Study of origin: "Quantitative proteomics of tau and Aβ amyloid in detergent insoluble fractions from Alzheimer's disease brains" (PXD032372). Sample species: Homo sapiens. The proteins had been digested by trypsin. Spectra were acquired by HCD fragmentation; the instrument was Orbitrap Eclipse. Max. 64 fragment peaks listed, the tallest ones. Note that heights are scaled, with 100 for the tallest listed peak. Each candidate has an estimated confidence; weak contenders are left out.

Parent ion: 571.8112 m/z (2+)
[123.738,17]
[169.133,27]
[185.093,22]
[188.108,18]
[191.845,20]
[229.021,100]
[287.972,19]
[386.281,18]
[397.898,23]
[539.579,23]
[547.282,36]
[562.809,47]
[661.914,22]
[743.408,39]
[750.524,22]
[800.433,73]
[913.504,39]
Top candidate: QTLGPVLDSGR
Posterior probability: 90%
Modified residues: none; Molecular formula: C48H83N15O17; Share of listed intensity explained: 41%; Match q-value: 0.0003; Protein's organism: Homo sapiens
Interpreted peaks: y5+ at 547.28, parent-H2O++ at 562.81, y7+ at 743.41, y8+ at 800.43, y9+ at 913.50